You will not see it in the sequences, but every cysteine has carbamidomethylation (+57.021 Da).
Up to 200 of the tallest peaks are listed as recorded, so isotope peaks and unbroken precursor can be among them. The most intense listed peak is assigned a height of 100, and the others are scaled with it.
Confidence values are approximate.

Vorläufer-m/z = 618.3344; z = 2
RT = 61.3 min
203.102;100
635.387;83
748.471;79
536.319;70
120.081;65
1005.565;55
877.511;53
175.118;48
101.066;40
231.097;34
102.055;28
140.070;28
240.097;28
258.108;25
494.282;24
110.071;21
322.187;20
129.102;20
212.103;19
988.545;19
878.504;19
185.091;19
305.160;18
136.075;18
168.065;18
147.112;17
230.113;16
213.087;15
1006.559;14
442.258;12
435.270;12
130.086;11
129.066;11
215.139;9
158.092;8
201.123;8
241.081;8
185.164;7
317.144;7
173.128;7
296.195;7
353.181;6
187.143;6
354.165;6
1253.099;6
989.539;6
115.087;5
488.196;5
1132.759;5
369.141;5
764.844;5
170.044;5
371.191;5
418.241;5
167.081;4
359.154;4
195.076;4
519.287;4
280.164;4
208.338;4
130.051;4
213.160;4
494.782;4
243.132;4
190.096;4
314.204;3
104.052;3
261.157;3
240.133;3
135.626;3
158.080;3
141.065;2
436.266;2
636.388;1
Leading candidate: TEQELVTLFR
Confidence: firm
Calculated mass: 1234.6558 Da | Precursor mass error: -1.2 ppm | Protein: Methyl-accepting chemotaxis protein (HMPREF9195_01046, A0AA87TF93) | Precursor neutral mass: 1234.654 Da | Residues whose order the peaks leave open: T1-E2
Annotated peaks: a2 = 203.102; y5 = 635.387; y6 = 748.471; y4 = 536.319; imm. F = 120.081; y8 = 1005.565; y7 = 877.511; y1 = 175.118; b2 = 231.097; imm. E = 102.055; int EQ-18 = 240.097; int EQ = 258.108; y8-18^2 = 494.282; y2 = 322.187; y8-17 = 988.545; y2-17 = 305.160; int EQ-28 = 230.113; b2-18 = 213.087; y3 = 435.270; int TL = 215.139; y1-17 = 158.092; int VT = 201.123; int LV-28 = 185.164; int VT-28 = 173.128; int LVT-18 = 296.195; int QEL-18 = 353.181; int TL-28 = 187.143; b4 = 488.196; int QEL = 371.191; y3-17 = 418.241; b3 = 359.154; y4-17 = 519.287; int LV = 213.160; y8-18^2+i = 494.782; int EL = 243.132; int LVT = 314.204; int LF = 261.157; y5+i = 636.388

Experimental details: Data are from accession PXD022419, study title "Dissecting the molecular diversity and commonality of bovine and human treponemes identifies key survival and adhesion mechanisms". Sample conditions: material: cell pellet. The sample was digested using trypsin. Measurements were performed with Q Exactive as the instrument.